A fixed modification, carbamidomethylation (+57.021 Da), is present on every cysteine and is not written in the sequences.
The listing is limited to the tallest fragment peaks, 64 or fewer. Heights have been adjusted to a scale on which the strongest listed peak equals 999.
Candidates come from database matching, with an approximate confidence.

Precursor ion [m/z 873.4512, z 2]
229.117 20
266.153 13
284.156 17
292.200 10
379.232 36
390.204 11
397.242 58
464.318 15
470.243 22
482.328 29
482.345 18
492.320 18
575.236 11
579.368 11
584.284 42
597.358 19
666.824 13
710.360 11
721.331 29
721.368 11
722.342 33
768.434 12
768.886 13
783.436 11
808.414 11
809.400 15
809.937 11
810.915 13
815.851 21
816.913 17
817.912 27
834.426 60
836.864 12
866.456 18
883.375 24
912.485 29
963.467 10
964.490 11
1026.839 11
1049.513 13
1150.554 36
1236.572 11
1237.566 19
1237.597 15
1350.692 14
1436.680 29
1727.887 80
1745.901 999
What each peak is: 470.243 y4; 584.284 y5 +N; 721.331 y6 +H; 834.426 y7 +L; 963.467 y8 +E; 1236.572 y10 +SW; 1436.680 y12 +SL; 816.913 y14 2+ +PV; 397.242 b4; 597.358 b6 +LS; 783.436 b7 +W; 912.485 b8 +E; 666.824 y11-NH3 2+; 292.200 b3-H2O; 379.232 b4-H2O; 492.320 b5-H2O; 1745.901 parent
Peptide: LPVSLSWELHNDHAK
Estimated confidence: 0.99
Elemental formula: C79H120N22O23; Error: -1.0 ppm; Matched intensity: 71%; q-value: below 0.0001; From protein: Uncharacterized protein (CCNA_01135, A0A0H3C776); Residues: 70-84; Taxon: Caulobacter vibrioides; Stretches of unproven order: P2-V3, D12-K15

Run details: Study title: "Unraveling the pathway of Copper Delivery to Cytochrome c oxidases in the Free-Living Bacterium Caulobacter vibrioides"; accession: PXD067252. The sample derives from Caulobacter vibrioides NA1000. Sample details: strain: NA1000; material: whole cells. The protease here was trypsin. Tandem mass spectra were obtained on timsTOF Pro.